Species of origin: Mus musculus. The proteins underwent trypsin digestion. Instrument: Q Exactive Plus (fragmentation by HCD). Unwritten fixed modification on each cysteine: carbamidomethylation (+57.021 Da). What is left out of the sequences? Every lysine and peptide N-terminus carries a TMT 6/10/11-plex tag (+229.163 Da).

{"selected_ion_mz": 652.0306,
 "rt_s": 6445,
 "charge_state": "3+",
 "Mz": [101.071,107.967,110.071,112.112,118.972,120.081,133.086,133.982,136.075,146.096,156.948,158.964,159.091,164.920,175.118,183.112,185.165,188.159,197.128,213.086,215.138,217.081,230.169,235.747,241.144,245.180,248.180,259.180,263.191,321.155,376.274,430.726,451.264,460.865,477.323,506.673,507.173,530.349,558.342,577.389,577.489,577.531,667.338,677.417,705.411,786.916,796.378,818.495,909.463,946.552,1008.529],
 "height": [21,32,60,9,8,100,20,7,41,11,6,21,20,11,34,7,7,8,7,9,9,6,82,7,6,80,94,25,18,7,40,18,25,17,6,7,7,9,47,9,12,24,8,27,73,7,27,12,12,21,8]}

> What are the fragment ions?
- y1+, 175.118
- y3+, 451.264
- y5+, 667.338
- y6+, 796.378
- y7+, 909.463
- y8+, 1008.529
- b3+, 558.342
- b4+, 705.411
- b5+, 818.495
- b6+, 946.552
- y2-NH3+, 321.155
- a3+, 530.349
- a4+, 677.417
- imm. Q, 101.071
- imm. F, 120.081
- imm. Y, 136.075
- intact tag, 230.169

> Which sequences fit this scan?
ISQFLQVLETDLYR
Conf.: 99%

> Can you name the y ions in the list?
y1, y3, y5, y6, y7 and y8.

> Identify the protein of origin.
Conserved oligomeric Golgi complex subunit 8 (Cog8, Q9JJA2), residues 329 to 342.

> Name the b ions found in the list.
b3, b4, b5 and b6.

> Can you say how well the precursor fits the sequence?
Since the calculated m/z is 652.0331, the error works out to -3.8 ppm.